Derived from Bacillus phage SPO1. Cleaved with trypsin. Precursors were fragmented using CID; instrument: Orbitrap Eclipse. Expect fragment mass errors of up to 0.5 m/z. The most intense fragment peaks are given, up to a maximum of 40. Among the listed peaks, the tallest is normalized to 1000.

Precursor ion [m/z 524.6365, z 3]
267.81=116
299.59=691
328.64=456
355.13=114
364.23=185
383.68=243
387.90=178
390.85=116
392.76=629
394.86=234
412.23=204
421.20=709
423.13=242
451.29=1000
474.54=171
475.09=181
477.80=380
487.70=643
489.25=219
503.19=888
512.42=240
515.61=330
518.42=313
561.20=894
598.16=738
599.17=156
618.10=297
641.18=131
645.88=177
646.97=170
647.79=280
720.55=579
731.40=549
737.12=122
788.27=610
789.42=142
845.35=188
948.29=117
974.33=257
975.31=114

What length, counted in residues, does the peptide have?
A total of 9 residues.

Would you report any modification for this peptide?
Yes. Mods: a TMTpro tag on the N-terminus, oxidation on M8 and a TMTpro tag on K9.

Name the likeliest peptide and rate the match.
[TMTpro]-AIELGGEM[Oxidation]K[TMTpro], probability 99%

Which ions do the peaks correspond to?
451.29  y1
561.20  b8 2+
598.16  y2
421.20  y5 2+
299.59  y2 2+
487.70  b7 2+
392.76  y4 2+
788.27  b5
731.40  b4
477.80  y6 2+
518.42  precursor-H2O 3+
618.10  b3
974.33  b7
383.68  y4-H2O 2+
423.13  b6 2+
394.86  b5 2+
489.25  b2
412.23  y5-H2O 2+
845.35  b6
364.23  y3 2+
599.17  y2 isotope
789.42  b5 isotope
975.31  b7 isotope

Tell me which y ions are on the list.
y1, y2, y3, y4, y5 and y6.

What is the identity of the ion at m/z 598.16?
For m/z 598.16, the assignment is y2: the last 2 residues (MK), charge 1+.

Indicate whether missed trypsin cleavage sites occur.
None present.

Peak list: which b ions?
b2, b3, b4, b5, b6, b7 and b8.